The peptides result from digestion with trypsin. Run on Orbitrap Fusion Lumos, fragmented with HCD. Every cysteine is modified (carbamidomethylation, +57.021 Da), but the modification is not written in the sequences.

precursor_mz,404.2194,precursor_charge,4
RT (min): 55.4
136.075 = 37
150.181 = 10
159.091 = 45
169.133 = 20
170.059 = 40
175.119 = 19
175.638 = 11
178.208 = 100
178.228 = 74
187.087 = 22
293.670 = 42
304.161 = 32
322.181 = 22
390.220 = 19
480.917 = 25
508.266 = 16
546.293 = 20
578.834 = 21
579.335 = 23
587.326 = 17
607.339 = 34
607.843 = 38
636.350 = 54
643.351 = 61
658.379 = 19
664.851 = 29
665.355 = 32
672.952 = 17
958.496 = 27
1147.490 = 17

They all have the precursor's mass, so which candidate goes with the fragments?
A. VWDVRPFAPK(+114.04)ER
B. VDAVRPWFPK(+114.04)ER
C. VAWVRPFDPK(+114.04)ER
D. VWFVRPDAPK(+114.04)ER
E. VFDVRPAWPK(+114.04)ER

A, sequence VWDVRPFAPK(+114.04)ER. Number of matched b and y ions: 8 for A, 5 for B, 5 for C, 6 for D and 5 for E.

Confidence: 99%
Fragment annotation: 159.091 [imm W] | 175.119 [y1] | 304.161 [y2] | 322.181 [y4++] | 546.293 [y3] | 607.339 [y9++] | 607.843 [y9++ 13C] | 643.351 [y4] | 664.851 [y10++] | 665.355 [y10++ 13C] | 958.496 [y7]